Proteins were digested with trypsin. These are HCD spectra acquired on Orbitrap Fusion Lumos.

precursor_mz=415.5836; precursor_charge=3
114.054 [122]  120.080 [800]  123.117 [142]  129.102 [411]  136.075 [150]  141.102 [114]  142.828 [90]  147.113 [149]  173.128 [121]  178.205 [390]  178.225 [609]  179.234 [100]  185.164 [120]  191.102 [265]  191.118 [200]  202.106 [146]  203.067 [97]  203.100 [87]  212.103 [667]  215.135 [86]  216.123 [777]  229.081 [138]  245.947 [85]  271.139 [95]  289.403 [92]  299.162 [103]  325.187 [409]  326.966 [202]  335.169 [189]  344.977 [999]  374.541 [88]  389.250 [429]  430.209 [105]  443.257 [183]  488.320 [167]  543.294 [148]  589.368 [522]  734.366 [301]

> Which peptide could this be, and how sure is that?
FAPNLITVK[+114.0429]K
Chance of being right: 98%

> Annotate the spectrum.
y1+ = 147.113 | y2+ = 389.250 | y3+ = 488.320 | y4+ = 589.368 | b4+ = 430.209 | b5+ = 543.294 | y1-H2O+ = 129.102 | a2+ = 191.118 | int PNL = 325.187 | immonium F = 120.080

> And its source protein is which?
RNA polymerase II subunit A C-terminal domain phosphatase (CTDP1, Q9Y5B0), residues 310 to 319.